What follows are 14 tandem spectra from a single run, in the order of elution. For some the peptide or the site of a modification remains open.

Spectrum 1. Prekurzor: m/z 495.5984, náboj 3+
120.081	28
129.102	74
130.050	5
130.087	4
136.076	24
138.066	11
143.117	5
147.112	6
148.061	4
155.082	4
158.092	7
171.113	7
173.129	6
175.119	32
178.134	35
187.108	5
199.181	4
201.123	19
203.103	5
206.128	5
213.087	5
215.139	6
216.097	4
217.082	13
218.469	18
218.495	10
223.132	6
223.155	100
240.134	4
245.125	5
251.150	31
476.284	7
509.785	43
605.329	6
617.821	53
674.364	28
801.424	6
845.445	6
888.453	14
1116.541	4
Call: HITDLSGRETISR - 0.99
Modified residues: none; Bonds covered: 6 of 12; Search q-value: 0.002; Cleavage: one end was not made by the enzyme
Peak labels: y1-NH3 (158.092); internal LS-CO (173.129); y1 (175.119); internal LS (201.123); internal IT (215.139); internal TD (217.082); a2 (223.155); y2-NH3 (245.125); b2 (251.150); y4 (476.284); y9++ (509.785); y5 (605.329); y11++ (617.821); y12++ (674.364); y7-NH3 (801.424); y8-NH3 (888.453)

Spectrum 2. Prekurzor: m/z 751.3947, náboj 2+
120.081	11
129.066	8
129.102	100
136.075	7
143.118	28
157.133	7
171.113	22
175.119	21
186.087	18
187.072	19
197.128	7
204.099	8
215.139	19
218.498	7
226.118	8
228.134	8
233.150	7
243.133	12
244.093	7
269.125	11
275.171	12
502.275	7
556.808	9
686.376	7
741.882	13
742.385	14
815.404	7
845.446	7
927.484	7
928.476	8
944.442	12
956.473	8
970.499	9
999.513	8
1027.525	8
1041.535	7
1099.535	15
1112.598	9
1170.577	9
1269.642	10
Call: ERIQELTENVNR at M+1 - 0.75
Peak labels: y1 (175.119); b2-NH3 (269.125); y4 (502.275); y11++ (686.376); parent-H2O++ (741.882); parent-NH3++ (742.385); y7 (845.446); y8-H2O (956.473); b8 (999.513)

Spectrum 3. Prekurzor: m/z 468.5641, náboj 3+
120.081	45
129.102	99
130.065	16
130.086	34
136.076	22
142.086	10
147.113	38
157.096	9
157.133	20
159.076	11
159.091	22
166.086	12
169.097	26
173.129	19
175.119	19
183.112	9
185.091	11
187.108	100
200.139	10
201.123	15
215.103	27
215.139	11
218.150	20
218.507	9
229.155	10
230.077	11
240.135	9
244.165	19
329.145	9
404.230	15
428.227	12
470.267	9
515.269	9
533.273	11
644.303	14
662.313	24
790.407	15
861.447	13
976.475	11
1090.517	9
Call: VDVNDAKEEWAK - 0.99
Modified residues: none; Bonds covered: 10 of 11; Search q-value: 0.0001; Cleavage: one end was not made by the enzyme
Peak labels: y1-H2O (129.102); y1-NH3 (130.086); y1 (147.113); imm(W) (159.091); a2 (187.108); y2-H2O (200.139); y2-NH3 (201.123); b2 (215.103); y2 (218.150); internal ND (230.077); internal DVN (329.145); y3 (404.230); y4 (533.273); y5-H2O (644.303); y5 (662.313); y6 (790.407); y7 (861.447); y8 (976.475); y9 (1090.517)

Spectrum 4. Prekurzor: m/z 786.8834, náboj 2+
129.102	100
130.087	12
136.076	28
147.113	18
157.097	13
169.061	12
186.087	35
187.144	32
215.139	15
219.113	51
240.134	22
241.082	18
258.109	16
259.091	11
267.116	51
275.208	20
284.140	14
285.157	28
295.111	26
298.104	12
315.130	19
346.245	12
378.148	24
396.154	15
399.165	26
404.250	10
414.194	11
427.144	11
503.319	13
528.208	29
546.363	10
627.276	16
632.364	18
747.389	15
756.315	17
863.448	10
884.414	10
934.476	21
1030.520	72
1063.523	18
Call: YMTIEASDDSLKAK at M+1 - 0.98
Modified residues: none; Bonds covered: 8 of 13
Peak labels: y1-H2O (129.102); y1-NH3 (130.087); imm(Y) (136.076); y1 (147.113); a2 (267.116); b2 (295.111); y3 (346.245); b3-H2O (378.148); b3 (396.154); y5 (546.363); y8 (863.448); y9 (934.476); y10 (1063.523)

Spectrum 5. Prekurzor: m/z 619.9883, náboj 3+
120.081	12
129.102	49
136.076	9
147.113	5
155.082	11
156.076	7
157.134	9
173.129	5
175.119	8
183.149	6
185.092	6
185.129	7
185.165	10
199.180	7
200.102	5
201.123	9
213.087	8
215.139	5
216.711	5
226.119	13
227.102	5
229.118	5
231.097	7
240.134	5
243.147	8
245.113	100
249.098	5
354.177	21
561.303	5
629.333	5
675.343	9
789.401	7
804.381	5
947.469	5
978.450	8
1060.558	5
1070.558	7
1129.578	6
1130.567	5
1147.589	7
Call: ALKNHGGGPDISPGAQLPE - 0.90
Modified residues: none; Bonds covered: 5 of 18; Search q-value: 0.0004; Cleavage: one end was not made by the enzyme
Peak labels: a2 (157.134); b2 (185.129); internal PGA (226.119); y2-H2O (227.102); y2 (245.113); internal PGAQ (354.177); b10 (947.469); b11 (1060.558); b12-H2O (1129.578); b12-NH3 (1130.567); b12 (1147.589)

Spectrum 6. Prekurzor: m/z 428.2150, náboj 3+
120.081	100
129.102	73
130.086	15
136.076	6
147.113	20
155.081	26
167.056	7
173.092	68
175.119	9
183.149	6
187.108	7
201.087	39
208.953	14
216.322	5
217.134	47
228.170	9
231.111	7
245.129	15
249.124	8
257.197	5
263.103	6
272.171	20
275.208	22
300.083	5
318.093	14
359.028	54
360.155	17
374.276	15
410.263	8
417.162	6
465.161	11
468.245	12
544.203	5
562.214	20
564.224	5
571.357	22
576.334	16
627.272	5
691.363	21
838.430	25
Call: AEFPFDSDVKK - 0.99
Modified residues: none; Bonds covered: 8 of 10; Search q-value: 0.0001; Cleavage: one end was not made by the enzyme
Peak labels: imm(F) (120.081); y1-H2O (129.102); y1-NH3 (130.086); y1 (147.113); a2 (173.092); b2 (201.087); internal FP-CO (217.134); internal VK (228.170); internal FP (245.129); y2-H2O (257.197); internal FD (263.103); y2 (275.208); internal DSD-H2O (300.083); internal DSD (318.093); internal PFD (360.155); y3 (374.276); internal DSDV (417.162); internal FDSD (465.161); y8++ (468.245); internal PFDSD (562.214); y5 (576.334); y6 (691.363); y7 (838.430)

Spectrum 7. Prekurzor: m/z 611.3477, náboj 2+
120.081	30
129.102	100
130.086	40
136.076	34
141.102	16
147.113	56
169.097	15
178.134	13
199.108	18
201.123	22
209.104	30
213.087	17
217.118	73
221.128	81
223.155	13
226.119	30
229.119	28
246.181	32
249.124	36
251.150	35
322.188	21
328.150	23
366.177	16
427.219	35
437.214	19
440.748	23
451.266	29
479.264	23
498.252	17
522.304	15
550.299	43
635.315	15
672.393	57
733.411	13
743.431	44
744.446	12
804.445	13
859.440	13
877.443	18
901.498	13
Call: IDLHAPTEVVK - 0.99
Modified residues: none; Bonds covered: 7 of 10; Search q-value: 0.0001; Cleavage: one end was not made by the enzyme
Peak labels: y1-H2O (129.102); y1-NH3 (130.086); y1 (147.113); a2 (201.123); b2 (229.119); y2 (246.181); internal LHA (322.188); internal PTE (328.150); internal DLH (366.177); internal PTEV (427.219); internal DLHA (437.214); y8++ (440.748); a4 (451.266); b4 (479.264); a5 (522.304); b5 (550.299); y6 (672.393); y7 (743.431); b8 (877.443)

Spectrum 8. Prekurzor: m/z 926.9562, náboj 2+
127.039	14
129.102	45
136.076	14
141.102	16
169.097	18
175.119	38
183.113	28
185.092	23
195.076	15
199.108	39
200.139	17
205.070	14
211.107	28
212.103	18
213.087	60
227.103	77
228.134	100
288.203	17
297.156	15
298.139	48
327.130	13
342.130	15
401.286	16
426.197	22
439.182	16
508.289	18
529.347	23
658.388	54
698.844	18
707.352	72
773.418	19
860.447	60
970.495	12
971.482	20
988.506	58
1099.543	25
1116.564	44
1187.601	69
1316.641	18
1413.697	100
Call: INPDPEAQQSDEQLLR - 0.99
Modified residues: none; Bonds covered: 13 of 15; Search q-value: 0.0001; Cleavage: one end was not made by the enzyme
Peak labels: y1 (175.119); internal PD-CO (185.092); internal PE-CO (199.108); a2 (200.139); b2-NH3 (211.107); internal NP (212.103); internal PD (213.087); internal PE (227.103); b2 (228.134); y2 (288.203); internal PEA (298.139); internal NPD (327.130); internal DPE (342.130); y3 (401.286); internal PEAQ (426.197); internal PDPE (439.182); y4 (529.347); y5 (658.388); y12-NH3++ (698.844); y12++ (707.352); y6 (773.418); y7 (860.447); y8-H2O (970.495); y8-NH3 (971.482); y8 (988.506); y9-NH3 (1099.543); y9 (1116.564); y10 (1187.601); y11 (1316.641); y12 (1413.697)

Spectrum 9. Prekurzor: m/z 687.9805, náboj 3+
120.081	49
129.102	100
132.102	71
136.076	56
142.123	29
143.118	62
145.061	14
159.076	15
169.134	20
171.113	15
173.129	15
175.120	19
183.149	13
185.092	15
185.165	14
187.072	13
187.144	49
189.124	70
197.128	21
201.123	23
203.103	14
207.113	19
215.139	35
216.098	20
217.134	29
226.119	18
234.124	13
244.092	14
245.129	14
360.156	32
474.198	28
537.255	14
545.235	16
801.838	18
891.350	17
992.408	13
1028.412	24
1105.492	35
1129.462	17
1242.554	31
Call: ITNFDDGRADHPFDNASGL - 0.90
Modified residues: none; Bonds covered: 5 of 18; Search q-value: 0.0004; Cleavage: one end was not made by the enzyme
Peak labels: imm(F) (120.081); y1 (132.102); y2-H2O (171.113); a2 (187.144); y2 (189.124); b2-H2O (197.128); b2 (215.139); internal ASG (216.098); internal PFD (360.156); internal PFDN (474.198); internal PFDNA (545.235); b10 (1105.492); b11 (1242.554)

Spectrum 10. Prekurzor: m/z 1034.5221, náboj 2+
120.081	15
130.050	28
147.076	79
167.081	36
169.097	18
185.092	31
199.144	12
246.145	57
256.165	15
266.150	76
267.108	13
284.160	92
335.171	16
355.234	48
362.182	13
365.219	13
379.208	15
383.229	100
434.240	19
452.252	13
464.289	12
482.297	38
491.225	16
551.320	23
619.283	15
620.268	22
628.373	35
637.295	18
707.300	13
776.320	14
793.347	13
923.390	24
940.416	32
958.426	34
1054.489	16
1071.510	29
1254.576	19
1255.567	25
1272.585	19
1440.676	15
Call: QLHEESSFISNPAPSVVVQ - 0.90
Modified residues: none; Bonds covered: 8 of 18; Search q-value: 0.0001; Cleavage: one end was not made by the enzyme
Peak labels: imm(F) (120.081); y1-NH3 (130.050); y1 (147.076); internal PS-H2O (167.081); internal PA (169.097); internal PS (185.092); internal VV (199.144); y2 (246.145); internal PAP (266.150); internal HE (267.108); internal PSV (284.160); b3-NH3 (362.182); b3 (379.208); internal PSVV (383.229); internal PAPSV (452.252); internal PSVVV (482.297); b4-NH3 (491.225); internal PAPSVV (551.320); b5-H2O (619.283); b5-NH3 (620.268); b5 (637.295); b6-NH3 (707.300); b7-H2O (793.347); b8-H2O (940.416); b8 (958.426); b9-NH3 (1054.489); b9 (1071.510); b11-H2O (1254.576); b11-NH3 (1255.567); b11 (1272.585); b13 (1440.676)

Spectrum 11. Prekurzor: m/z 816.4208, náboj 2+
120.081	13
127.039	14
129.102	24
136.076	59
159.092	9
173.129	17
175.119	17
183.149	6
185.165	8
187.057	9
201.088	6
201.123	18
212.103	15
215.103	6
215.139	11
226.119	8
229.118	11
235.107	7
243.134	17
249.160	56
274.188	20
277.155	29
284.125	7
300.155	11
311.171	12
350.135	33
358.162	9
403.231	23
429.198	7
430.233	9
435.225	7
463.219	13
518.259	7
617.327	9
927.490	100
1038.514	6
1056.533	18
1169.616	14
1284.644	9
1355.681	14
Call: IYADLEPNVVDEVR - 0.99
Modified residues: none; Bonds covered: 10 of 13; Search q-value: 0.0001; Cleavage: one end was not made by the enzyme
Peak labels: imm(Y) (136.076); y1 (175.119); internal DL-CO (201.123); internal PN (212.103); internal VD (215.103); internal LE-CO (215.139); internal DL (229.118); internal YA (235.107); internal LE (243.134); a2 (249.160); y2 (274.188); b2 (277.155); internal ADL (300.155); internal PNV (311.171); internal YAD (350.135); internal DLE (358.162); y3 (403.231); internal ADLE (429.198); a4 (435.225); b4 (463.219); y4 (518.259); y5 (617.327); y8 (927.490); y9-H2O (1038.514); y9 (1056.533); y10 (1169.616); y11 (1284.644); y12 (1355.681)

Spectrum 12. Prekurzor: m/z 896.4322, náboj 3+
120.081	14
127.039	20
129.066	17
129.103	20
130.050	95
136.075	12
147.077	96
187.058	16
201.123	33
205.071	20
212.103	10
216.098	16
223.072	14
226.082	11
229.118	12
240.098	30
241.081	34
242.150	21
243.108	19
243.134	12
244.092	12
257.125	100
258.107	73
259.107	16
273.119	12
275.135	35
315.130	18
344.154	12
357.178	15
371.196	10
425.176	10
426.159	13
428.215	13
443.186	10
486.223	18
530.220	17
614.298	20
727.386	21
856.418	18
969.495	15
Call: NQKDQLELSGNSLEDVSQGAADIQQ - 0.90
Modified residues: none; Bonds covered: 8 of 24; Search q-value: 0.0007; Cleavage: one end was not made by the enzyme
Peak labels: y1-H2O (129.066); y1-NH3 (130.050); y1 (147.077); internal LS (201.123); internal SQ (216.098); b2-NH3 (226.082); internal DI (229.118); internal QL (242.150); b2 (243.108); internal LE (243.134); internal DQ (244.092); y2-H2O (257.125); y2-NH3 (258.107); internal SQG (273.119); y2 (275.135); internal GAAD (315.130); internal SQGA (344.154); internal DQL (357.178); y3-NH3 (371.196); internal ADIQ (428.215); b4 (486.223); b5 (614.298); b6 (727.386); b7 (856.418); b8 (969.495)

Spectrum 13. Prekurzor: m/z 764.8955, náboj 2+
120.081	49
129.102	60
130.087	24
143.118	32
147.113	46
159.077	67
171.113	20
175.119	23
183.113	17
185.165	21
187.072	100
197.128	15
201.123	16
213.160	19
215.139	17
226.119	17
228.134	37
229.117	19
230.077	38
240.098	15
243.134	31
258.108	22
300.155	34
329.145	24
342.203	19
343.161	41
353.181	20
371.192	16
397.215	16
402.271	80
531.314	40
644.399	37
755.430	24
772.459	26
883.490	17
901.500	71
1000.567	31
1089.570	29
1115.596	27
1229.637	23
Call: DALNDVEQLEVGVK - 0.99
Modified residues: none; Bonds covered: 10 of 13; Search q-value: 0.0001; Cleavage: one end was not made by the enzyme
Peak labels: y1-H2O (129.102); y1-NH3 (130.087); y1 (147.113); a2 (159.077); b2 (187.072); internal VE-CO (201.123); internal LE-CO (215.139); internal LN (228.134); internal VE (229.117); internal ND (230.077); internal EQ-H2O (240.098); internal LE (243.134); internal EQ (258.108); b3 (300.155); internal NDV (329.145); internal LEV (342.203); internal LND (343.161); internal EQL-H2O (353.181); internal EQL (371.192); y4 (402.271); y5 (531.314); y6 (644.399); y7-NH3 (755.430); y7 (772.459); y8-H2O (883.490); y8 (901.500); y9 (1000.567); y10 (1115.596); y11 (1229.637)

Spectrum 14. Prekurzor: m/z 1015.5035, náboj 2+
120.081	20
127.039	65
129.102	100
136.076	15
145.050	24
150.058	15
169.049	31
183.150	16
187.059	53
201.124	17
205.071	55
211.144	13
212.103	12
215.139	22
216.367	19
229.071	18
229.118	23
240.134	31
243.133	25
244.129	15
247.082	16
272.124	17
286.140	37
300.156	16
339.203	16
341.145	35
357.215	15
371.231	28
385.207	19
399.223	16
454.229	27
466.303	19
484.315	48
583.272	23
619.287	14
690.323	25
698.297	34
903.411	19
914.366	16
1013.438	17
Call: IEKIPGGEIEDSEVLDGVM - 0.60
Peak labels: y1 (150.058); a2 (215.139); b2 (243.133); b3 (371.231); b4-H2O (466.303); b4 (484.315)

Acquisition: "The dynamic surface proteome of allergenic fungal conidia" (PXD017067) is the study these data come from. Experimental condition: organism: Alternaria alternata; material: resting conidia. Proteins were digested with trypsin. The mass spectrometer was Q Exactive.